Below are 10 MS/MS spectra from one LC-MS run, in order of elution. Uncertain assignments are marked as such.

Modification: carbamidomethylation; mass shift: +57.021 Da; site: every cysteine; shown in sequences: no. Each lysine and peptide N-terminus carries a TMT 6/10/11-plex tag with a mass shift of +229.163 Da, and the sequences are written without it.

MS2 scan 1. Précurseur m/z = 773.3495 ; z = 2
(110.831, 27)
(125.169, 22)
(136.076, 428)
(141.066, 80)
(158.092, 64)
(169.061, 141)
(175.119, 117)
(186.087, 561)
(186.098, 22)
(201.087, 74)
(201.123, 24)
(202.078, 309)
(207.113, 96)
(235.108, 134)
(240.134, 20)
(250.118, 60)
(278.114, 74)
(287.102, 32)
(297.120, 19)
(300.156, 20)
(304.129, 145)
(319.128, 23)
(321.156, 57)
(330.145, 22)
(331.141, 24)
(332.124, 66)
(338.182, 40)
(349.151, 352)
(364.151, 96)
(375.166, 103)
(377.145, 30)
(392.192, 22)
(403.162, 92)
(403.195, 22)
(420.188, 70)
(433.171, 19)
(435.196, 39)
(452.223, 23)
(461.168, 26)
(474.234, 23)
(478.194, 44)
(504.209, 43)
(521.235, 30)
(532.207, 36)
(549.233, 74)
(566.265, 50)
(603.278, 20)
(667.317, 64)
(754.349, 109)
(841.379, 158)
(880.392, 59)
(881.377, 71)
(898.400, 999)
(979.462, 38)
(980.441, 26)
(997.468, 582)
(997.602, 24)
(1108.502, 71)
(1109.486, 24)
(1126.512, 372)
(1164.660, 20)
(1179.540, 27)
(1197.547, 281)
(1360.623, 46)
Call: unidentified

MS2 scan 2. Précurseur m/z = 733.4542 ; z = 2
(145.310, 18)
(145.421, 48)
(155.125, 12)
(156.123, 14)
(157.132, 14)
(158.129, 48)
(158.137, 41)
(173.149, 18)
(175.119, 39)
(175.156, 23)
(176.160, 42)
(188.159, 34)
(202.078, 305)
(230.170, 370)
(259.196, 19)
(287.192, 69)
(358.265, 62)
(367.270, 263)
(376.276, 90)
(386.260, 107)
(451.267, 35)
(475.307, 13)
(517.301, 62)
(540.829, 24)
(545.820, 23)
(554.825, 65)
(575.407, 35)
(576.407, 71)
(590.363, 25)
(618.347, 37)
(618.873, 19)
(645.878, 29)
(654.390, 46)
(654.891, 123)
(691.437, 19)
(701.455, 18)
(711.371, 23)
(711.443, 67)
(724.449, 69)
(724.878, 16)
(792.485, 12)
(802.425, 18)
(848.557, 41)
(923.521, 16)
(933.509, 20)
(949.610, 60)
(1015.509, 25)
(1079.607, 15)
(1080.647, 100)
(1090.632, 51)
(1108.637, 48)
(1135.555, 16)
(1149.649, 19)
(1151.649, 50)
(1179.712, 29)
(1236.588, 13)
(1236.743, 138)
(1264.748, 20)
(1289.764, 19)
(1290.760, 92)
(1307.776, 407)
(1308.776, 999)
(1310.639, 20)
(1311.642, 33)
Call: GVMTDKK
Confidence in the match: 35%
Lower-ranked matches: -
What each peak is:
  230.170 intact tag
  259.196 a1
  287.192 b1
  358.265 a2
  376.276 y1
  386.260 b2
  475.307 y4^2
  517.301 b3
  540.829 y5^2
  545.820 b6^2
  590.363 y6^2
  618.347 b4
  724.449 parent-H2O^2
  848.557 y3
  949.610 y4
  1080.647 y5
  1090.632 b6
  1179.712 y6

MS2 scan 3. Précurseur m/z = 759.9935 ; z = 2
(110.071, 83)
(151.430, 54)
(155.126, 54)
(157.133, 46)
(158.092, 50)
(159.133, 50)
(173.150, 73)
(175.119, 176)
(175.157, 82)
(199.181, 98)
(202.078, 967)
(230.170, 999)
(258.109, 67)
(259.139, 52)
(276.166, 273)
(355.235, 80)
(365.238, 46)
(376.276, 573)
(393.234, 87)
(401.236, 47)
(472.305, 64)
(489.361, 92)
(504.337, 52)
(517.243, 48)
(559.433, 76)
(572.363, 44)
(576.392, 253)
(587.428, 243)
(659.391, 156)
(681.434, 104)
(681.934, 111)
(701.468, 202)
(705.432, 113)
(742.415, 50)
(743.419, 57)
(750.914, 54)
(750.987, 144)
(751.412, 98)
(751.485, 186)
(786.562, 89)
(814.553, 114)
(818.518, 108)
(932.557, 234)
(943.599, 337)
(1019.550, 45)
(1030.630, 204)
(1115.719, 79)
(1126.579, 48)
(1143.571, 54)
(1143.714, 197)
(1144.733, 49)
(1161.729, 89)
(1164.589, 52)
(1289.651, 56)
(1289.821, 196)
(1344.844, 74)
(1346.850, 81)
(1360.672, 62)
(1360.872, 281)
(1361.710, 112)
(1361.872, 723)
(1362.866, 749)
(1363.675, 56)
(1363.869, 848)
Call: KNIESIK
Confidence in the match: 45%
Lower-ranked matches: KNLESIK (prob. 45%)
Mass alone cannot separate the I and L versions.
What each peak is for the first candidate:
  230.170 intact tag
  376.276 y1
  472.305 b4^2
  489.361 y2
  559.433 a1
  572.363 b6^2
  576.392 y3
  587.428 b1
  701.468 b2
  705.432 y4
  750.987 parent-H2O^2
  751.485 parent-NH3^2
  786.562 a3
  814.553 b3
  818.518 y5
  932.557 y6
  943.599 b4
  1030.630 b5
  1115.719 a6
  1143.714 b6

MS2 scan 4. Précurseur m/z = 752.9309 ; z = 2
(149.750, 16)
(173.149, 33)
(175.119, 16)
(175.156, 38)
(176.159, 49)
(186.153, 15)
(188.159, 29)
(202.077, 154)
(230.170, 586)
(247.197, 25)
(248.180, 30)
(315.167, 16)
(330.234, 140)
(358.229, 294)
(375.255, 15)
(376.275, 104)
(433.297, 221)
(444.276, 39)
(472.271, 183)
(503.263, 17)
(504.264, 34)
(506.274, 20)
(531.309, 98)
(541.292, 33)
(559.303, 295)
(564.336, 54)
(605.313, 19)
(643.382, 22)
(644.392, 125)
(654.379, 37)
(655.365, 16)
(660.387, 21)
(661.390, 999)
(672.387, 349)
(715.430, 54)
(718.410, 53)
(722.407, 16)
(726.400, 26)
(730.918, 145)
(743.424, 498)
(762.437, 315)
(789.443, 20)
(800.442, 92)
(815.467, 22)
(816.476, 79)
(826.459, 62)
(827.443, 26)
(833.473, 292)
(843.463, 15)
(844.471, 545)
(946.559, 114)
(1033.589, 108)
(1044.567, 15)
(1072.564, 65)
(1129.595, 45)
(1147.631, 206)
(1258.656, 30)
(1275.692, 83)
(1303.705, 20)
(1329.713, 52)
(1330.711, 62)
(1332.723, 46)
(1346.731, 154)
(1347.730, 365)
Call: QNSLATPMGK
Confidence in the match: 99%
Lower-ranked matches: -
Elemental formula: C59[13C]8H115N15[15N]2O19S; Calculated mass: 1503.8485 Da; Intensity explained: 78%; Order taken from the database: none
What each peak is:
  230.170 intact tag
  315.167 internal-NSL
  330.234 a1
  358.229 b1
  376.275 y1
  433.297 y2
  444.276 a2
  472.271 b2
  531.309 a3
  541.292 b3-H2O
  559.303 b3
  564.336 y3
  643.382 y4-H2O
  644.392 a4
  654.379 b4-H2O
  655.365 b4-NH3
  661.390 y4
  672.387 b4
  715.430 a5
  726.400 b5-NH3
  743.424 b5
  762.437 y5
  815.467 y6-H2O
  816.476 a6
  826.459 b6-H2O
  827.443 b6-NH3
  833.473 y6
  844.471 b6
  946.559 y7
  1033.589 y8
  1044.567 a8
  1072.564 b8
  1129.595 b9
  1147.631 y9

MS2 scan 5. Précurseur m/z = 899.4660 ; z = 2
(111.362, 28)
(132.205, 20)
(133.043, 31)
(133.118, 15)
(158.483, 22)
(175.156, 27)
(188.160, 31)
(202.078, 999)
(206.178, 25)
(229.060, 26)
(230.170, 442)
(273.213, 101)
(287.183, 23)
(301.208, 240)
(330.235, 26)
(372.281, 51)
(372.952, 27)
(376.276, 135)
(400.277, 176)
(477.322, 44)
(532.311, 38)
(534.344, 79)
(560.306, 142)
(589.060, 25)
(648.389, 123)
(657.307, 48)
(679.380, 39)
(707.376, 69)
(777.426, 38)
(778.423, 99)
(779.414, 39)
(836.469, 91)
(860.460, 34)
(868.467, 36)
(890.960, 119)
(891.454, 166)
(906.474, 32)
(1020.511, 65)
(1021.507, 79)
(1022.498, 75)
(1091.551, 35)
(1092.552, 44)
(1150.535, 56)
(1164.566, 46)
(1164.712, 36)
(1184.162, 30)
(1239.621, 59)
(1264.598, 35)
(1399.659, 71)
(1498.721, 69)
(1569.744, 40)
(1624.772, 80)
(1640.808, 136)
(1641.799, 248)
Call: AVCFANEENGTK
Confidence in the match: 99%
Lower-ranked matches: -
Elemental formula: C71[13C]8H126N18[15N]2O25S; Calculated mass: 1796.9133 Da; Intensity explained: 47%; Order taken from the database: none
What each peak is:
  133.043 immonium C(cam)
  230.170 intact tag
  273.213 a1
  301.208 b1
  372.281 a2
  376.276 y1
  400.277 b2
  477.322 y2
  532.311 a3
  534.344 y3
  560.306 b3
  648.389 y4
  679.380 a4
  707.376 b4
  777.426 y5
  778.423 b5
  890.960 parent-NH3^2
  906.474 y6
  1020.511 y7
  1021.507 b7
  1091.551 y8
  1092.552 y8 iso1
  1150.535 b8
  1264.598 b9

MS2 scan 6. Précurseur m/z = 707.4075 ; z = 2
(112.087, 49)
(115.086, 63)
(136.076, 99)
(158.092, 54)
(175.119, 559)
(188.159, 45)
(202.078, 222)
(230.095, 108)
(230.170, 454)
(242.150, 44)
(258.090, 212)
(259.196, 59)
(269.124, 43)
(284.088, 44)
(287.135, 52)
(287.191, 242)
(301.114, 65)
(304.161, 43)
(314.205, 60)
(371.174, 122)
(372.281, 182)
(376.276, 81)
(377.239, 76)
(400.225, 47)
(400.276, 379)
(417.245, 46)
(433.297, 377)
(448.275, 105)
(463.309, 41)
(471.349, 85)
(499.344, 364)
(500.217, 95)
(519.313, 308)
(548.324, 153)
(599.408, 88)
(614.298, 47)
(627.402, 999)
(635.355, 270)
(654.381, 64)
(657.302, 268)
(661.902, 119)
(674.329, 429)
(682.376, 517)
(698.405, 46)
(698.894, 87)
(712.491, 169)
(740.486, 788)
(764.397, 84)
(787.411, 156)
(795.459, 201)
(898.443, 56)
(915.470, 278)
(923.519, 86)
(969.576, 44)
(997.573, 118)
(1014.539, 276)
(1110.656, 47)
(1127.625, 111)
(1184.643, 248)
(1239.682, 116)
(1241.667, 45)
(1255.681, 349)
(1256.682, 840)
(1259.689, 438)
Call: GLVQIPCIER
Confidence in the match: 99%
Lower-ranked matches: -
Elemental formula: C59[13C]4H109N16[15N]O17S; Calculated mass: 1412.8013 Da; Intensity explained: 58%; Order taken from the database: P6-C7
What each peak is:
  112.087 immonium R-NH3
  158.092 y1-NH3
  175.119 y1
  230.095 internal-PC-CO
  230.170 intact tag
  242.150 internal-QI
  258.090 internal-PC
  259.196 a1
  287.135 y2-NH3
  287.191 b1
  304.161 y2
  371.174 internal-IPC
  372.281 a2
  400.276 b2
  417.245 y3
  471.349 a3
  499.344 b3
  500.217 internal-PCIE
  599.408 a4
  627.402 b4
  657.302 y5-NH3
  674.329 y5
  698.405 parent-H2O^2
  698.894 parent-NH3^2
  712.491 a5
  740.486 b5
  787.411 y6
  898.443 y7-NH3
  915.470 y7
  969.576 a7
  997.573 b7
  1014.539 y8
  1110.656 b8
  1127.625 y9

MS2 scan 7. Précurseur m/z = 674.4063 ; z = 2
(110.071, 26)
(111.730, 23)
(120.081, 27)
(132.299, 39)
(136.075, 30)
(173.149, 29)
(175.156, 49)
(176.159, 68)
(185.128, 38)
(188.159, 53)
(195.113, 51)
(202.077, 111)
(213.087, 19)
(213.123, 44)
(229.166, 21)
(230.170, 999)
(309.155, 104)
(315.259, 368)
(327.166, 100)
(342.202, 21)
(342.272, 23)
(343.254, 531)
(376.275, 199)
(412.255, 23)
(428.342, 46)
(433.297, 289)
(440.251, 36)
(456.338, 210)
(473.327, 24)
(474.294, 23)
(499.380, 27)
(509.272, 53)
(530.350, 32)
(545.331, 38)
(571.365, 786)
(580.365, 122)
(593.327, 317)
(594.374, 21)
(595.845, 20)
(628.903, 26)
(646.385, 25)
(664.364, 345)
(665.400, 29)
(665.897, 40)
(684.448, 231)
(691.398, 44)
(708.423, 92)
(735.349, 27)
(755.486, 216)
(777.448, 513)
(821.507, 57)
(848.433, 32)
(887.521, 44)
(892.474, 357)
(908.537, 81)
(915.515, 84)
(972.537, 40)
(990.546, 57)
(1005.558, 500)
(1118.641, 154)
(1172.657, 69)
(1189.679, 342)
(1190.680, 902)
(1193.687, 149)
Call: IIDLACGK
Confidence in the match: 98%
Lower-ranked matches: -
Elemental formula: C54[13C]8H108N12[15N]2O16S; Calculated mass: 1346.7998 Da; Intensity explained: 65%; Order taken from the database: none
What each peak is:
  185.128 internal-LA
  230.170 intact tag
  315.259 a1
  342.202 internal-IDL
  343.254 b1
  376.275 y1
  428.342 a2
  433.297 y2
  456.338 b2
  571.365 b3
  593.327 y3
  664.364 y4
  665.400 parent-H2O^2
  665.897 parent-NH3^2
  684.448 b4
  755.486 b5
  777.448 y5
  887.521 a6
  892.474 y6
  915.515 b6
  972.537 b7
  1005.558 y7

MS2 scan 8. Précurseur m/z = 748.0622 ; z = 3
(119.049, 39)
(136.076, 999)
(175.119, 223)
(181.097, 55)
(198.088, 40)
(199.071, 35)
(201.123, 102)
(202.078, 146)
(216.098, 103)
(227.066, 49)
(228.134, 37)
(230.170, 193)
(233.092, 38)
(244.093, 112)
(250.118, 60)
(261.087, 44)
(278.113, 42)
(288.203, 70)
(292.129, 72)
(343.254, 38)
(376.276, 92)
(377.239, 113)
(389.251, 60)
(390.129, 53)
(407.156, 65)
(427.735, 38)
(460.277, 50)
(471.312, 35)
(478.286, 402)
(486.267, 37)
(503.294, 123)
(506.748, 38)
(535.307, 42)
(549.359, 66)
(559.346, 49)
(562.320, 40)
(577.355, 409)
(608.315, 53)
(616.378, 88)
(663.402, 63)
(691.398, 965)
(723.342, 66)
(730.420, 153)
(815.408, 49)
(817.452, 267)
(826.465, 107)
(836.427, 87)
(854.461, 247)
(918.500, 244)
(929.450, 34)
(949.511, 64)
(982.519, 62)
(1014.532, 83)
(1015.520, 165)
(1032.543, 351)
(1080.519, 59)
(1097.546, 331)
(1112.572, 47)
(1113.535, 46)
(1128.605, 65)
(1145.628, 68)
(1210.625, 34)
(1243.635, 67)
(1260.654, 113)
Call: FTVNYQDLNTSNLNTIR
Confidence in the match: 99%
Lower-ranked matches: -
Elemental formula: C95[13C]4H157N26[15N]O32; Calculated mass: 2241.1593 Da; Intensity explained: 85%; Order taken from the database: none
What each peak is:
  136.076 immonium Y
  175.119 y1
  198.088 internal-NT-H2O
  201.123 internal-TV
  216.098 internal-NT
  228.134 internal-LN
  230.170 intact tag
  244.093 internal-QD
  250.118 internal-NY-CO
  278.113 internal-NY
  288.203 y2
  292.129 internal-YQ
  377.239 b1
  389.251 y3
  407.156 internal-YQD
  460.277 b2-H2O
  478.286 b2
  486.267 y4-NH3
  503.294 y4
  549.359 a3
  559.346 b3-H2O
  577.355 b3
  616.378 y5
  663.402 a4
  691.398 b4
  730.420 y6
  817.452 y7
  826.465 a5
  854.461 b5
  918.500 y8
  982.519 b6
  1014.532 y9-H2O
  1015.520 y9-NH3
  1032.543 y9
  1080.519 b7-NH3
  1097.546 b7
  1128.605 y10-NH3
  1145.628 y10
  1210.625 b8
  1243.635 y11-NH3
  1260.654 y11

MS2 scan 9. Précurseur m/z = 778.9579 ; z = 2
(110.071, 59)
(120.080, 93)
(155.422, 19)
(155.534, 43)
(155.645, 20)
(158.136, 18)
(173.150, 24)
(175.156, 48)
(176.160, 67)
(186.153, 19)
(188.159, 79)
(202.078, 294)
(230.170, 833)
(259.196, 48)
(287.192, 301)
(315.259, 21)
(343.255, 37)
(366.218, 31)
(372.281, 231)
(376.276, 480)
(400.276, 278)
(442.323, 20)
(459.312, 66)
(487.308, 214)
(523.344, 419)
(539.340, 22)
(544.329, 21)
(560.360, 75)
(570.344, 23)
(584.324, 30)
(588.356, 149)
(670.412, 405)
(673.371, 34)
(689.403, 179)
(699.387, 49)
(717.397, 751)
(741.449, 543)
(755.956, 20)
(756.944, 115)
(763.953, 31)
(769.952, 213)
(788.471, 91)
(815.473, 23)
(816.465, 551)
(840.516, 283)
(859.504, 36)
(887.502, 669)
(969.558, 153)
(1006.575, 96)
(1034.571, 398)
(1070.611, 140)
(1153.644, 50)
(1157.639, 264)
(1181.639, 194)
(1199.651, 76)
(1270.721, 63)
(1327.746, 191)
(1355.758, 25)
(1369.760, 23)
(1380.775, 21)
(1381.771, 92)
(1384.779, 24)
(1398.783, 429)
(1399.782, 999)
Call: GLSTEVAFFK
Confidence in the match: 99%
Lower-ranked matches: -
Elemental formula: C68[13C]8H119N13[15N]2O19; Calculated mass: 1555.9016 Da; Intensity explained: 74%; Order taken from the database: none
What each peak is:
  120.080 immonium F
  230.170 intact tag
  259.196 a1
  287.192 b1
  372.281 a2
  376.276 y1
  400.276 b2
  459.312 a3
  487.308 b3
  523.344 y2
  560.360 a4
  570.344 b4-H2O
  588.356 b4
  670.412 y3
  689.403 a5
  699.387 b5-H2O
  717.397 b5
  741.449 y4
  769.952 parent-H2O^2
  788.471 a6
  816.465 b6
  840.516 y5
  859.504 a7
  887.502 b7
  969.558 y6
  1006.575 a8
  1034.571 b8
  1070.611 y7
  1153.644 a9
  1157.639 y8
  1181.639 b9
  1270.721 y9

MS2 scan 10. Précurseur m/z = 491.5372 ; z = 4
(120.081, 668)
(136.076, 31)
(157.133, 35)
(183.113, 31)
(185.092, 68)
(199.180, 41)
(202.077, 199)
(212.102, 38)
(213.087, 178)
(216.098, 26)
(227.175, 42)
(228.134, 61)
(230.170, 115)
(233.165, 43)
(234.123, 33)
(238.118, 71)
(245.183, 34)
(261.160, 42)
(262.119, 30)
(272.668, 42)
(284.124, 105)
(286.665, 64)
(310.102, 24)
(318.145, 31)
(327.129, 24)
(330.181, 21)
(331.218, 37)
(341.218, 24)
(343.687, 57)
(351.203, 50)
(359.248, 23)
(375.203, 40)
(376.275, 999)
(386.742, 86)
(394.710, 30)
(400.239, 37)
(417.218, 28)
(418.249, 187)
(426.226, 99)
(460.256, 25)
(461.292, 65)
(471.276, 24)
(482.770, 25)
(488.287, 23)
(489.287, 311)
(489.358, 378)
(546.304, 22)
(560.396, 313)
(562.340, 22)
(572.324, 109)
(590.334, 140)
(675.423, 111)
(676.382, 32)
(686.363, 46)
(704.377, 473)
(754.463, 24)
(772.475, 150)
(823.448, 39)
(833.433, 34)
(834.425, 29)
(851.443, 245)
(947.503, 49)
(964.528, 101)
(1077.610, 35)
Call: TSATNFLLNPDALK
Confidence in the match: 99%
Lower-ranked matches: -
Elemental formula: C83[13C]8H149N19[15N]2O26; Calculated mass: 1962.1192 Da; Intensity explained: 87%; Order taken from the database: none
What each peak is:
  120.081 immonium F
  185.092 internal-PD-CO
  199.180 internal-LL-CO
  212.102 internal-NP
  213.087 internal-PD
  216.098 internal-TN
  227.175 internal-LL
  228.134 internal-LN
  230.170 intact tag
  233.165 internal-FL-CO
  234.123 internal-NF-CO
  245.183 y2^2
  261.160 internal-FL
  262.119 internal-NF
  284.124 internal-PDA
  327.129 internal-NPD
  331.218 b1
  341.218 internal-LLN
  359.248 y1-NH3
  375.203 internal-NFL
  376.275 y1
  386.742 y5^2
  400.239 b2-H2O
  418.249 b2
  461.292 a3
  471.276 b3-H2O
  488.287 internal-NFLL
  489.287 b3
  489.358 y2
  560.396 y3
  562.340 a4
  572.324 b4-H2O
  590.334 b4
  675.423 y4
  676.382 a5
  686.363 b5-H2O
  704.377 b5
  754.463 y5-H2O
  772.475 y5
  823.448 a6
  833.433 b6-H2O
  834.425 b6-NH3
  851.443 b6
  947.503 b7-NH3
  964.528 b7
  1077.610 b8

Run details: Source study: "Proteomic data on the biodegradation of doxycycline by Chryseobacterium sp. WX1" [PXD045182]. The specimen is from Chryseobacterium sp. P567. The sample: strain: WX1; material: cells; time: 24 h; medium: doxycycline degradation medium. Peptides were generated by digestion with trypsin. Instrument: Orbitrap Exploris 480 (fragmentation by HCD).